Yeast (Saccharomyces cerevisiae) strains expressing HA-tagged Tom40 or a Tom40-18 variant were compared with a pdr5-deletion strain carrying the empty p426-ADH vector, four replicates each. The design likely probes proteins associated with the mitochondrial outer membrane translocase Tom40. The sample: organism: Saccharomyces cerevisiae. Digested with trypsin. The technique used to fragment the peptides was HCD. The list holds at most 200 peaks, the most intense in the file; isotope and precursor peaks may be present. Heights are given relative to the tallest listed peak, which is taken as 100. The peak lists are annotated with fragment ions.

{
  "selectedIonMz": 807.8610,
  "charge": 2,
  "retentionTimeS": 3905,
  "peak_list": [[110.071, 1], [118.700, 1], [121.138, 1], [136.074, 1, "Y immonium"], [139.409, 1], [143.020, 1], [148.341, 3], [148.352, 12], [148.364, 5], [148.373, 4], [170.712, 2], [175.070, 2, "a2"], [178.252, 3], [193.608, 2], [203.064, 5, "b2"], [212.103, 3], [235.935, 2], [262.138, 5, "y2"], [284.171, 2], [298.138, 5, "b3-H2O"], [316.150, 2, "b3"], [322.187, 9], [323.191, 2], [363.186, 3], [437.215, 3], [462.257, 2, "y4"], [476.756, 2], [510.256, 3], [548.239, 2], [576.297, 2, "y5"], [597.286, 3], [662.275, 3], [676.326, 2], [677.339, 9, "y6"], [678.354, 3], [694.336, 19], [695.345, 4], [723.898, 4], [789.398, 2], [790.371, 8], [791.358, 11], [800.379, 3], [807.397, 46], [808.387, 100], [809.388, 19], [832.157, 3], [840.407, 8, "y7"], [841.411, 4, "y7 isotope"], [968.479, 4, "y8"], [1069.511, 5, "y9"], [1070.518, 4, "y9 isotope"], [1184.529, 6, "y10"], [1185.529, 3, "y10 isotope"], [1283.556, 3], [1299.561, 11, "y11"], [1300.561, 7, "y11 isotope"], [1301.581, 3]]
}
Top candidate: DSIDDTQYTNTVDK [0.99]
Formula: C66H103N17O30
Explained intensity: 22%
Cleavages seen: 10 of 13
Measured neutral mass: 1613.707 Da
Residues the ladder does not order: D1-S2, T11-V12, D13-K14